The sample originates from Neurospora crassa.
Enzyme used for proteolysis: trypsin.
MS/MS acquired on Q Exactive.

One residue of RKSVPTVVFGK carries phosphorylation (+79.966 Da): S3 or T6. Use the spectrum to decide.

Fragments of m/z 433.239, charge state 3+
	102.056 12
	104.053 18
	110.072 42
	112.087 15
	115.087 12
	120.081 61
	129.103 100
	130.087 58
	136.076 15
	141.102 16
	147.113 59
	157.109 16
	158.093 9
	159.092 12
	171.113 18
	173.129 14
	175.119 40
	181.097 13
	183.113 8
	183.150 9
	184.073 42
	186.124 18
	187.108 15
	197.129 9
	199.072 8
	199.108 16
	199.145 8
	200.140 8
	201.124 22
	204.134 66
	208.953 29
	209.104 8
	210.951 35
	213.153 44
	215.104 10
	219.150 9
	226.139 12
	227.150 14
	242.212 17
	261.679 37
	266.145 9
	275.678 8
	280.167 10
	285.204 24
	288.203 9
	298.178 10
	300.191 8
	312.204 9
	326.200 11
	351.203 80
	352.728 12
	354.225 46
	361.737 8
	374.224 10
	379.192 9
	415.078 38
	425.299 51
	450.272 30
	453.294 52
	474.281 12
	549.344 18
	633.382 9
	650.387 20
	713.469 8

A fit to y7^2 at 374.224 and y6 at 650.387 is obtained with S3 and not with T6. The residue carrying it is S3: RKS(ph)VPTVVFGK.

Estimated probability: 99%
Labelled peaks: 112.087 imm R-NH3, 120.081 imm F, 129.103 y1-H2O, 130.087 y1-NH3, 147.113 y1, 186.124 y2-H2O, 187.108 y2-NH3, 204.134 y2, 227.150 b4-H3PO4^2, 275.678 b5-H3PO4^2, 280.167 int(VPT-H2O), 285.204 b2, 298.178 int(VPT), 300.191 int(TVV), 326.200 b6-H3PO4^2, 351.203 y3, 354.225 b3-H3PO4, 374.224 y7^2, 450.272 y4, 453.294 b4-H3PO4, 549.344 y5, 650.387 y6